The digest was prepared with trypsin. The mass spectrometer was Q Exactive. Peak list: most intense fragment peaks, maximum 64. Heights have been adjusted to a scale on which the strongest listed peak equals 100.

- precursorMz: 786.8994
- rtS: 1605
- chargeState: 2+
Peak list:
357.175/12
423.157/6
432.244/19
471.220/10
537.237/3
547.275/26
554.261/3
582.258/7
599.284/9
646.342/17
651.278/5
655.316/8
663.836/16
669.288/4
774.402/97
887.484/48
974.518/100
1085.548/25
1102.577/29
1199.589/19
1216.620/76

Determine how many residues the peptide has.
The peptide has 15 residues.

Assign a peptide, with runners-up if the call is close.
DLQNQSLGAVDEGVK - almost certain

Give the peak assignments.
[(432.244, "y(4)"), (547.275, "y(5)"), (646.342, "y(6)"), (774.402, "y(8)"), (887.484, "y(9)"), (974.518, "y(10)"), (1102.577, "y(11)"), (1216.620, "y(12)"), (357.175, "b(3)"), (471.220, "b(4)"), (599.284, "b(5)"), (1085.548, "y(11)-NH3"), (1199.589, "y(12)-NH3"), (663.836, "y(13)-H2O²⁺"), (582.258, "b(5)-NH3"), (669.288, "b(6)-NH3")]